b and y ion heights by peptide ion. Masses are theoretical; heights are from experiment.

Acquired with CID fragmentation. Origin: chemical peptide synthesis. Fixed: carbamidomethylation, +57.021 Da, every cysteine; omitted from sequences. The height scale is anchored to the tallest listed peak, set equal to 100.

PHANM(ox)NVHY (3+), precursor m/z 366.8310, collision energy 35
1. 182.081=9.46 <y1>
2. 210.603=6.76 <b4++>
3. 235.119=10.81 <b2>
4. 266.629=5.40 <y4++>
5. 284.121=35.13 <b5++>
6. 306.156=5.40 <b3>
7. 319.140=29.74 <y2>
8. 340.147=100.00 <y5++>
9. 341.142=13.51 <b6++>
10. 390.677=5.40 <b7++>
11. 397.169=10.81 <y6++>
12. 418.208=22.97 <y3>
13. 420.199=14.87 <b4>
14. 432.687=6.76 <y7++>
15. 459.206=29.74 <b8++>
16. 501.217=1.35 <y8++>
17. 532.251=29.74 <y4>
18. 567.234=4.05 <b5>
19. 679.287=1.35 <y5>

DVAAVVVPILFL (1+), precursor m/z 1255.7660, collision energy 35
1. 456.245=3.00 <b5>
2. 555.314=15.00 <b6>
3. 602.391=37.01 <y5>
4. 654.382=27.00 <b7>
5. 701.460=9.00 <y6>
6. 751.435=3.00 <b8>
7. 800.528=3.00 <y7>
8. 864.519=9.00 <b9>
9. 899.596=1.00 <y8>
10. 970.634=2.00 <y9>
11. 977.603=36.01 <b10>
12. 1124.671=100.00 <b11>

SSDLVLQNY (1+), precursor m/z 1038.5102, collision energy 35
1. 296.124=3.00 <y2>
2. 403.182=15.00 <b4>
3. 424.183=26.00 <y3>
4. 502.251=50.98 <b5>
5. 537.267=71.00 <y4>
6. 615.335=58.01 <b6>
7. 636.335=17.00 <y5>
8. 743.393=73.00 <b7>
9. 749.419=7.00 <y6>
10. 857.436=100.00 <b8>
11. 864.446=5.00 <y7>

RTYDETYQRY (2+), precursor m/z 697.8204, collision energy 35
1. 338.182=2.00 <y2>
2. 421.219=3.00 <b3>
3. 466.241=2.00 <y3>
4. 536.246=100.00 <b4>
5. 607.283=39.99 <b9++>
6. 629.304=2.00 <y4>
7. 665.289=17.00 <b5>
8. 730.352=18.01 <y5>
9. 766.337=7.00 <b6>
10. 859.394=85.99 <y6>
11. 929.400=11.00 <b7>
12. 974.421=5.00 <y7>
13. 1057.458=9.00 <b8>
14. 1137.485=4.00 <y8>
15. 1238.532=8.00 <y9>

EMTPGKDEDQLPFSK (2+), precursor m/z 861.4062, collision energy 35
1. 362.138=1.67 <b3>
2. 381.213=3.33 <y3>
3. 478.266=46.66 <y4>
4. 591.350=8.33 <y5>
5. 603.804=3.33 <y10++>
6. 632.314=3.33 <y11++>
7. 671.303=3.33 <b12++>
8. 680.841=100.00 <y12++>
9. 719.409=30.00 <y6>
10. 731.365=36.67 <y13++>
11. 744.837=1.67 <b13++>
12. 759.334=1.67 <b7>
13. 788.353=6.67 <b14++>
14. 796.885=13.33 <y14++>
15. 834.436=15.00 <y7>
16. 888.377=1.67 <b8>
17. 963.478=10.00 <y8>
18. 1003.404=15.00 <b9>
19. 1078.505=16.66 <y9>
20. 1131.462=1.67 <b10>
21. 1206.600=3.33 <y10>
22. 1244.546=16.66 <b11>
23. 1263.622=5.00 <y11>
24. 1360.674=20.00 <y12>
25. 1461.722=3.33 <y13>
26. 1488.667=3.33 <b13>
27. 1575.700=3.33 <b14>

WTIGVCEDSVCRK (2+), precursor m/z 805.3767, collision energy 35
1. 288.134=4.00 <b2>
2. 303.214=3.00 <y2>
3. 458.240=5.00 <b4>
4. 463.245=8.00 <y3>
5. 527.226=9.00 <y8++>
6. 557.308=8.00 <b5>
7. 562.313=5.00 <y4>
8. 576.760=5.00 <y9++>
9. 605.271=42.99 <y10++>
10. 649.345=62.01 <y5>
11. 661.813=100.00 <y11++>
12. 712.337=20.00 <y12++>
13. 717.339=8.00 <b6>
14. 732.324=8.00 <b12++>
15. 764.372=20.00 <y6>
16. 893.415=17.00 <y7>
17. 961.408=23.00 <b8>
18. 1053.445=83.01 <y8>
19. 1147.509=2.00 <b10>
20. 1152.514=15.00 <y9>
21. 1209.535=49.00 <y10>
22. 1307.539=1.00 <b11>
23. 1322.619=17.00 <y11>
24. 1423.667=2.00 <y12>
25. 1463.641=3.00 <b12>

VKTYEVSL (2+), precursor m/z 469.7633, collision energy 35
1. 219.134=62.99 <y2>
2. 228.171=18.99 <b2>
3. 311.166=5.00 <b5++>
4. 318.202=15.00 <y3>
5. 329.218=5.00 <b3>
6. 360.700=2.00 <b6++>
7. 404.216=22.00 <b7++>
8. 447.245=26.00 <y4>
9. 492.282=18.99 <b4>
10. 610.308=5.00 <y5>
11. 621.324=29.00 <b5>
12. 711.356=33.01 <y6>
13. 720.393=100.00 <b6>
14. 807.425=56.98 <b7>
15. 839.451=5.00 <y7>

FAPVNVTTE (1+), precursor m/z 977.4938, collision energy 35
1. 350.156=1.00 <y3>
2. 415.234=2.00 <b4>
3. 529.277=3.00 <b5>
4. 563.267=6.00 <y5>
5. 628.345=40.99 <b6>
6. 729.393=15.00 <b7>
7. 759.388=100.00 <y7>
8. 830.425=21.00 <y8>

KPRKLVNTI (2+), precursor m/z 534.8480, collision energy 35
1. 226.155=3.00 <b2>
2. 233.150=5.00 <y2>
3. 312.221=1.00 <b5++>
4. 347.193=2.00 <y3>
5. 361.755=2.00 <b6++>
6. 382.256=3.00 <b3>
7. 418.777=36.01 <b7++>
8. 422.274=2.00 <y7++>
9. 446.261=7.00 <y4>
10. 469.301=100.00 <b8++>
11. 470.801=26.00 <y8++>
12. 510.351=4.00 <b4>
13. 623.435=10.00 <b5>
14. 687.440=5.00 <y6>
15. 722.504=28.00 <b6>
16. 836.547=10.00 <b7>
17. 843.541=4.00 <y7>
18. 940.594=10.00 <y8>